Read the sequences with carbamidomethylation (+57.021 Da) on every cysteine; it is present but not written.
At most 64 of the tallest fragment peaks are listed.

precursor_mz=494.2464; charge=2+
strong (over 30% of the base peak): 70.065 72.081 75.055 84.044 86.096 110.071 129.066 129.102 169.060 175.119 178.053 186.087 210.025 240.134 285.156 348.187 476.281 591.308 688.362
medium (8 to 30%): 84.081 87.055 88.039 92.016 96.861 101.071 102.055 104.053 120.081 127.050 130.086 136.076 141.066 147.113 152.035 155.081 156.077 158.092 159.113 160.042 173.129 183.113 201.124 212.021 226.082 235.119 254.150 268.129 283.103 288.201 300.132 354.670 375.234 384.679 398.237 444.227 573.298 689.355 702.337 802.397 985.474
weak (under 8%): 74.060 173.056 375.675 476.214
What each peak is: y1 +R 175.12, y2 +I 288.20, y3 +S 375.23, y4 +T 476.28, y5 +D 591.31, y6 +P 688.36, y7 +N 802.40, b2 +GQ 186.09, b3 +N 300.13, y5-H2O 573.30, b2-NH3 169.06, b3-NH3 283.10, a2 158.09, SI-CO internal 173.13, SI-H2O internal 183.11, SI internal 201.12, Imm-P 70.07, Imm-T 74.06, Imm-Q-NH3 84.04, Imm-L/I 86.10, Imm-N 87.06, Imm-D 88.04, Imm-Q 101.07
Peptide call: GQNPDTSIR
Confidence in the match: high, 99%
Mods: none
Molecular formula: C39H66N14O16
Monoisotopic mass: 986.4781 Da
Precursor mass error: +0.1 ppm
Share of listed intensity explained: 47%
Bonds covered: 7 of 8
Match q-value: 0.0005
Order not fixed by the main ion series: G1-Q2

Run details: The sample originates from Mus musculus. Experimental condition: strain: C57BL/6J; material: testis; time: 8 weeks of age; extract: calmodulin immunoprecipitation eluate. For digestion, trypsin was used. Data were collected on Q Exactive HF. Where isotope peaks gave a fragment's charge, it was converted to its singly charged m/z.